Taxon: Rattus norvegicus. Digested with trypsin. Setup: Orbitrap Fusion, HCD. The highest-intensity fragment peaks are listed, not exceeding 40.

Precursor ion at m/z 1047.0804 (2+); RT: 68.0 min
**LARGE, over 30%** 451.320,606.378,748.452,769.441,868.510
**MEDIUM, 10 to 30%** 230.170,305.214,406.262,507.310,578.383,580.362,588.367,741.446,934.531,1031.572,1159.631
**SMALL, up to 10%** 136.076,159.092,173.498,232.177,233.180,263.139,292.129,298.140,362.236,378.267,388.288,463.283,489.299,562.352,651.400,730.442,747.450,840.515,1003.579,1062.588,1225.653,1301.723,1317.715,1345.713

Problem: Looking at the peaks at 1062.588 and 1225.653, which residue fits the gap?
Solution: A difference of 163.065 is observed; it matches tyrosine (Y), residue mass 163.063.

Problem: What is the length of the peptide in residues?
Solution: Its length is 12 residues.

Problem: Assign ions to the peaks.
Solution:
Y immonium: 136.076
W immonium: 159.092
int VY: 263.139
int YQ: 292.129
int PAE: 298.140
whole tag: 305.214
a1: 378.267
b1: 406.262
y1: 451.320
b2-H2O: 489.299
b2: 507.310
y2-H2O: 562.352
a3: 578.383
y2: 580.362
b3-H2O: 588.367
b3: 606.378
y3: 651.400
y4-H2O: 730.442
a4: 741.446
y4: 748.452
b4: 769.441
a5: 840.515
b5: 868.510
y5: 934.531
a6: 1003.579
b6: 1031.572
y6: 1062.588
b7: 1159.631
y7: 1225.653
a8: 1317.715
b8: 1345.713

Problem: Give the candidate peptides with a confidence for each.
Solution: [+304.2071]-TTVYVYQWPAEK[+304.2071]
Estimated probability: 99%

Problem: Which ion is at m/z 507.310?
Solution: The identity of the m/z 507.310 peak is b2: the first 2 residues (TT), charge 1+.